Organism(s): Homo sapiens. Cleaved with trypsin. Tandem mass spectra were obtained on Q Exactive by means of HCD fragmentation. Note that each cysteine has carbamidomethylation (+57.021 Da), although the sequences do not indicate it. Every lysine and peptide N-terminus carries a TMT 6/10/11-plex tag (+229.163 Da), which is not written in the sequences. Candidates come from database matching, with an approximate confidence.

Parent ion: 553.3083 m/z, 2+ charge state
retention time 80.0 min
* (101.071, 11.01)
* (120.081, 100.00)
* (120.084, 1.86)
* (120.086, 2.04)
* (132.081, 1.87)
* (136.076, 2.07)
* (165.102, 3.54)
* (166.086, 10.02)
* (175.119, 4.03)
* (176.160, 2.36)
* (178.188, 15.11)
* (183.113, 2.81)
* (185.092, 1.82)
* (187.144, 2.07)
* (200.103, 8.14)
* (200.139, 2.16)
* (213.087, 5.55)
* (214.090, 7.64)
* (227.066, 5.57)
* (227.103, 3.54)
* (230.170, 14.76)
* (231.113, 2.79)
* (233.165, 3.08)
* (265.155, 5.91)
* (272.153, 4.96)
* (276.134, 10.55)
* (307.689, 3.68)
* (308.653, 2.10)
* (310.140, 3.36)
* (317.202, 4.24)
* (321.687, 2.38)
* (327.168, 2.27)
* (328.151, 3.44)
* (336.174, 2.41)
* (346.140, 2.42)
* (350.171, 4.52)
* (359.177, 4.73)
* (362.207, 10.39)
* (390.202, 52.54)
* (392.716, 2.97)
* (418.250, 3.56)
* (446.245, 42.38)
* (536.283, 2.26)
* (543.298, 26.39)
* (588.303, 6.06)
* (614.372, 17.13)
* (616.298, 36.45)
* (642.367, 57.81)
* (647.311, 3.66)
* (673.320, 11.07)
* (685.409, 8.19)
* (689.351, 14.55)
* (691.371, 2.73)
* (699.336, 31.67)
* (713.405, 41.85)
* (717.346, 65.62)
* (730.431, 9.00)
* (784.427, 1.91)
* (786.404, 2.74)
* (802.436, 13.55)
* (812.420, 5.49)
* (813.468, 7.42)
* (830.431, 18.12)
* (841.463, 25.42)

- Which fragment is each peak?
  101.071 immonium Q | 120.081 immonium F | 166.086 y1 | 200.103 int AQ | 227.103 int EP | 230.170 whole tag | 265.155 y2 | 317.202 b1 | 418.250 a2 | 446.245 b2 | 543.298 b3 | 614.372 a4 | 642.367 b4 | 685.409 a5 | 713.405 b5 | 813.468 a6 | 841.463 b6

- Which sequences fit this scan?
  {"SEPVAQVF": 0.99}

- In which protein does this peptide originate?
  Long-chain-fatty-acid--CoA ligase 1 (ACSL1, P33121), residues 580 to 587.

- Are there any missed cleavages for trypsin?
  None were missed.

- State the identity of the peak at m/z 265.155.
  The annotation at m/z 265.155 is y2, which stands for the last 2 residues (VF), charge 1+.

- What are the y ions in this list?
  y1 and y2.